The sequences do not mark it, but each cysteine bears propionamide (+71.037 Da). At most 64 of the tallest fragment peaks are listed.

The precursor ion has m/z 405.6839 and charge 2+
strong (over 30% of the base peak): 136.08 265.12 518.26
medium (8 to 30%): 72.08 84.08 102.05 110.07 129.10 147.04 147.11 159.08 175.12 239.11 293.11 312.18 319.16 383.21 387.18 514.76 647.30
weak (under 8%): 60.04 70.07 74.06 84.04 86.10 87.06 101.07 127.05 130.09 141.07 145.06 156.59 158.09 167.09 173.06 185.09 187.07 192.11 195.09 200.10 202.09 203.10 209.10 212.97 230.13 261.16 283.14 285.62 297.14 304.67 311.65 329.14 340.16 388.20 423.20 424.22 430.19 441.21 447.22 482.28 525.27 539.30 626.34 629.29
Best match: YEAQGDK (0.99)
Mods: none
Molecular formula: C34H51N9O14
Intensity explained: 52%
Bond coverage: 5 of 6
Source protein: Vacuolar protein sorting-associated protein 4B (VPS4B, Q0VD48)
Protein's organism: Bos taurus
Peak assignments:
m/z 84.04: immonium E-H2O
m/z 84.08: immonium K-NH3
m/z 101.07: immonium Q
m/z 102.05: immonium E
m/z 129.10: y1-H2O
m/z 130.09: y1-NH3
m/z 136.08: immonium Y
m/z 145.06: internal GD-CO
m/z 147.11: y1
m/z 173.06: internal GD
m/z 200.10: internal AQ
m/z 265.12: a2
m/z 293.11: b2
m/z 319.16: y3
m/z 430.19: y4-NH3
m/z 447.22: y4
m/z 518.26: y5
m/z 629.29: y6-H2O
m/z 647.30: y6
Probably mixed in: THTTM(+15.99)SGVAHR, 3+, precursor 405.20. Ions: y1 175.12, b2 239.11, y2 312.18, b3 340.16, y3 383.21, b4 441.21, y4 482.28, y5 539.30, y6 626.34

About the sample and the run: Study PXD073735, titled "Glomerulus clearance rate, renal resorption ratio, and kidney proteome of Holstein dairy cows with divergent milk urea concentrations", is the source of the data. Species: Bos taurus. Peptides were generated by digestion with trypsin. The measurements were made on Q Exactive HF.